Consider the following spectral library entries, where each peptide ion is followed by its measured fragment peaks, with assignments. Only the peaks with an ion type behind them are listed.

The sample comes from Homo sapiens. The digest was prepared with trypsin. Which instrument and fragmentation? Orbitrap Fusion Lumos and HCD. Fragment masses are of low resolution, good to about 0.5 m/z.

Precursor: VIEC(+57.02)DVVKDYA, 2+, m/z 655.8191
'136.1','59'(imm. Y) '185.2','100'(a2) '213.2','55'(b2) '253.1','10'(y2) '342.2','15'(b3) '405.2','17'(y7++)
'474.3','9'(a4) '485.3','8'(y8++ or b4-NH3) '496.3','48'(y4) '497.3','7'(y4 M+1) '549.9','6'(y9++) '577.3','7'(y5-H2O)
'595.4','27'(y5) '596.4','7'(y5 M+1) '617.3','7'(b5) '646.9','8'(parent-H2O++) '694.4','12'(y6) '716.4','12'(b6)
'809.4','17'(y7) '810.5','7'(y7 M+1) '969.5','36'(y8) '970.4','12'(y8 M+1) '1058.5','34'(b9) '1059.5','11'(b9 M+1)
'1098.5','74'(y9) '1099.5','25'(y9 M+1) '1211.6','7'(y10)
Assignment confidence: secure